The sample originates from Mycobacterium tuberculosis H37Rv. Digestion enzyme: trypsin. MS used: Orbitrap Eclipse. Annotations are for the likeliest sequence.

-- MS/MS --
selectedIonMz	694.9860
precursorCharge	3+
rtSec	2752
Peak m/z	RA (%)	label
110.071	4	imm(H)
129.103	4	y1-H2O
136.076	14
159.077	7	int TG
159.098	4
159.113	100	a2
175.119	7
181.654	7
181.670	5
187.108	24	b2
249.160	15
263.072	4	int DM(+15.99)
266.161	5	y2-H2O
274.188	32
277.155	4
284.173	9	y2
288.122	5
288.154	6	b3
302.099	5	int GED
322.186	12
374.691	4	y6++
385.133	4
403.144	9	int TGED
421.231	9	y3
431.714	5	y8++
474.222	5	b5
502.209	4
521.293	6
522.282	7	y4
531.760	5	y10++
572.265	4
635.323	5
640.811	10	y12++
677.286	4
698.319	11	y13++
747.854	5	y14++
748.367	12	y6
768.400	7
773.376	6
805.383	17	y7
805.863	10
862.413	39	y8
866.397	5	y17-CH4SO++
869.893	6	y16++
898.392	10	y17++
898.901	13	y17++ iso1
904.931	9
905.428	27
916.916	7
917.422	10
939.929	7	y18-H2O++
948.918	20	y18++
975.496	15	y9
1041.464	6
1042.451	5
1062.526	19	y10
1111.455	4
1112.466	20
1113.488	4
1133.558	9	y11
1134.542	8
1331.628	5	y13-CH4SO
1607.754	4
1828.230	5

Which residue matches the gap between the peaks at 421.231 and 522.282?
The residue matching the gap of 101.051 is threonine (T), residue mass 101.048.

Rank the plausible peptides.
1. SVTGEDVDM(+15.99)ASLGGPETHHK (0.99)

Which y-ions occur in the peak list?
y2, y3, y4, y6, y7, y8, y9, y10, y11, y12, y13, y14, y16, y17 and y18.